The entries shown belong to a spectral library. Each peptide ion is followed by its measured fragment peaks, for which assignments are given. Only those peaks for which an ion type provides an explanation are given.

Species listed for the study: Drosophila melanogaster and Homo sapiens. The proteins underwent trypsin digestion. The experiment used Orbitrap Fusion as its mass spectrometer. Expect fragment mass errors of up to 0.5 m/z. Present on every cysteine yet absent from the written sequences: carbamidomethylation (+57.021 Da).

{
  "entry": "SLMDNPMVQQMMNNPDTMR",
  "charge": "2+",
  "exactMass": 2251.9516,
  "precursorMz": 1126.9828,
  "mass": [1109.3, 847.1, 733.1, 716.2, 715.2, 683.4, 640.1, 619.1, 561.0, 555.1, 407.1, 331.9, 201.0, 175.1],
  "height": [356, 547, 248, 246, 220, 302, 231, 999, 241, 265, 399, 322, 745, 491],
  "ann": ["y9+", "y7+ or y14++", "y6+ or y12++", "y6-NH3+", "y6-H2O+", "y11++", "b6-H2O+", "y5+", "b5+", "y9++", "y3+", "b3+", "b2+", "y1+"]
}
P(correct): 99%